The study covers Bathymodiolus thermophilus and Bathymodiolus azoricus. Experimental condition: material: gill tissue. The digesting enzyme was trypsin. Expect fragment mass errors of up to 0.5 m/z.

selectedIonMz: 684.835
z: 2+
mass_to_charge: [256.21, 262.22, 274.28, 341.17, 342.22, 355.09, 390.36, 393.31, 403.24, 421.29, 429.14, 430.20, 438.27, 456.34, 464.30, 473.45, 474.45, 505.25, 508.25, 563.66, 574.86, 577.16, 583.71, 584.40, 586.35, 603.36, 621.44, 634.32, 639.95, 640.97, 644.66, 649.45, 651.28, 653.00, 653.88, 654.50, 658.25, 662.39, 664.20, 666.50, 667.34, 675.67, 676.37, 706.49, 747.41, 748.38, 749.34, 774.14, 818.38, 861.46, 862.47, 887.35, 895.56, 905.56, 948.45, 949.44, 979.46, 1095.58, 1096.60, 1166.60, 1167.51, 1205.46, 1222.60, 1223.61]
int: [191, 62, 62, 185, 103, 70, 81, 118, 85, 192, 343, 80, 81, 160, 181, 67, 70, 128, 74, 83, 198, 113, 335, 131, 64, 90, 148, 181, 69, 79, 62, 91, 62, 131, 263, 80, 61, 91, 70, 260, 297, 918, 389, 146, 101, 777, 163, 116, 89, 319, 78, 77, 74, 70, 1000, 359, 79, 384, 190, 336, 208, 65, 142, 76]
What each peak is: 256.21 (b3-H2O), 274.28 (b3), 390.36 (y4), 393.31 (a4), 403.24 (b4-H2O), 421.29 (b4), 505.25 (y5), 508.25 (b5), 583.71 (y11²⁺), 603.36 (b6-H2O), 621.44 (b6), 634.32 (y6), 675.67 (p-H2O²⁺), 748.38 (y7), 749.34 (y7 isotope), 861.46 (y8), 862.47 (y8 isotope), 948.45 (y9), 949.44 (y9 isotope), 979.46 (b9), 1095.58 (y10), 1096.60 (y10 isotope), 1166.60 (y11), 1167.51 (y11 isotope), 1205.46 (b12-NH3), 1222.60 (b12), 1223.61 (b12 isotope)
Match: TTAFSINEDSGVK
P(correct): 0.99
Elemental formula: C58H93N15O23 | Calculated mass: 1367.6569 Da | Bond coverage: 9 of 12 | Observed mass: 1367.655 Da | Stretches of unproven order: S10-V12